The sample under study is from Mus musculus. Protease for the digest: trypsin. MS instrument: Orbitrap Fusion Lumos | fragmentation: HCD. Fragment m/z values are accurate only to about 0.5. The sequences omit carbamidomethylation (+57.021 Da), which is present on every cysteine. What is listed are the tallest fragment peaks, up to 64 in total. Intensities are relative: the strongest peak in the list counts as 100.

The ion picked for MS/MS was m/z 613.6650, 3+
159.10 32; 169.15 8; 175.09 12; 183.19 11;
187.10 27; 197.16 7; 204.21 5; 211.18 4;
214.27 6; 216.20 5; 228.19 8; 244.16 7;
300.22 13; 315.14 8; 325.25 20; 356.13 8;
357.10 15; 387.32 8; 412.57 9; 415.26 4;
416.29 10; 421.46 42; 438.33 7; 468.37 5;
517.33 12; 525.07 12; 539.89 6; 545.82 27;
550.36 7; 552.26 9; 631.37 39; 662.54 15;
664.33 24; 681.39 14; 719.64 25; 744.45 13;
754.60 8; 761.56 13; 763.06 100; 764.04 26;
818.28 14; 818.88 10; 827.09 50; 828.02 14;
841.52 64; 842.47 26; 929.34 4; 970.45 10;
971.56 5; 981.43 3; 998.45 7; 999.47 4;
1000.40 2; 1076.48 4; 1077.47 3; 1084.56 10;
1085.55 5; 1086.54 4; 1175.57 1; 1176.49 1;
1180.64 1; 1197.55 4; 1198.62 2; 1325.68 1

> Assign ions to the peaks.
175.09 y1 +R, 416.29 y3 +LQ, 517.33 y4 +T, 631.37 y5 +N, 744.45 y6 +L, 841.52 y7 +P, 421.46 y7++, 970.45 y8 +E, 1084.56 y9 +N, 1197.55 y10 +L, 1325.68 y11 +Q, 761.56 y13++ +PV, 827.09 y14++ +M, 187.10 b2 +VS, 415.26 b4 +MP, 998.45 b9, 169.15 b2-H2O, 300.22 b3-H2O, 981.43 b9-NH3, 159.10 a2, 387.32 a4, 842.47 y7 M+1, 971.56 y8 M+1, 999.47 b9 M+1, 1085.55 y9 M+1, 1198.62 y10 M+1

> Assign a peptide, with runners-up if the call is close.
1. VSMPVQLNEPLNTLQR (99%)

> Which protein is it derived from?
Oxysterol-binding protein (Osbpl7, A2A716), residues 489 to 504.

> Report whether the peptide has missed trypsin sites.
Count: 0.

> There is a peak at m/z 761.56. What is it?
Ion y13++ is the peak at m/z 761.56: the last 13 residues (PVQLNEPLNTLQR), charge 2+.